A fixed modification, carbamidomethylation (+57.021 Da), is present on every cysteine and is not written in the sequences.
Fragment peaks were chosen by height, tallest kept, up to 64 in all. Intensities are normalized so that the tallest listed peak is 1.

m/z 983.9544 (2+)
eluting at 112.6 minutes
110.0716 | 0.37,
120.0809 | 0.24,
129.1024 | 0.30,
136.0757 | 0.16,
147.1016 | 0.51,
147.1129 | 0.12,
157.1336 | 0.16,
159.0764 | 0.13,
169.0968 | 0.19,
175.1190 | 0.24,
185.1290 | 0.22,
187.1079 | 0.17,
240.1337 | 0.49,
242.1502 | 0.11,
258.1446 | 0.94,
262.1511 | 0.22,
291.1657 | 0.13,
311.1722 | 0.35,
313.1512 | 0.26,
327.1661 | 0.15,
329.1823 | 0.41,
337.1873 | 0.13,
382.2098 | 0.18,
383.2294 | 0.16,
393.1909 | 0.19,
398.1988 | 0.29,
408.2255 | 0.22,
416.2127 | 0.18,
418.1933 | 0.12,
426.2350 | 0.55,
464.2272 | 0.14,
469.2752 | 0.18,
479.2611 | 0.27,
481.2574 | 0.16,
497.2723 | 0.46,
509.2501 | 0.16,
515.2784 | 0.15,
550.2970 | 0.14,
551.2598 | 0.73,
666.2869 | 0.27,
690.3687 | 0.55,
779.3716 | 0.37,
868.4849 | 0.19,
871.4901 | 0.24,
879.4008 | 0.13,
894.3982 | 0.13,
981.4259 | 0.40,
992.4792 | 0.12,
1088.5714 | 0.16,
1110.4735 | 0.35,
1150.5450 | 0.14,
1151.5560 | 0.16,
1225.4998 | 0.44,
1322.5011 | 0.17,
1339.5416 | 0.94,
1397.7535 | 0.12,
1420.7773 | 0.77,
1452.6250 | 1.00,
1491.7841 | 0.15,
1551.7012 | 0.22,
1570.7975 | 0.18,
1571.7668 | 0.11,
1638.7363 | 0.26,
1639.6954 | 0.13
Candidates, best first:
- SGLASVLNDESDLDSAMSR	firm
Chemical formula: C78H131N23O34S
Monoisotopic mass: 1965.8949 Da
Precursor mass error: -0.4 ppm
Matched intensity: 56%
Backbone bonds with an ion: 16 of 18
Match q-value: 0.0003
From protein: Uncharacterized protein (CHLRE_02g090050v5, A0A2K3E167)
Residues: 368-386
Cleavage: one end was not made by the enzyme
Residues the ladder does not order: S1-L3
Ions assigned: 175.12 (y1), 262.15 (y2), 393.19 (y3), 464.23 (y4), 551.26 (y5), 666.29 (y6), 779.37 (y7), 894.40 (y8), 981.43 (y9), 1110.47 (y10), 1225.50 (y11), 1339.54 (y12), 1452.63 (y13), 1551.70 (y14), 1638.74 (y15), 258.14 (b3), 329.18 (b4), 416.21 (b5), 515.28 (b6), 240.13 (b3-H2O), 311.17 (b4-H2O), 398.20 (b5-H2O), 497.27 (b6-H2O), 157.13 (int LA-CO), 159.08 (int AS), 169.10 (int SV-H2O), 185.13 (int LA), 187.11 (int SV), 242.15 (int GLA)

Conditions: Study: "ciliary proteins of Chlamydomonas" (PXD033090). Organism: Chlamydomonas reinhardtii. Recorded for this sample: strain: 21gr (CC-1690, mt+); genotype: wild type; material: cilia. The protein sample was treated with trypsin for digestion. Spectra from Q Exactive HF, fragmentation method HCD.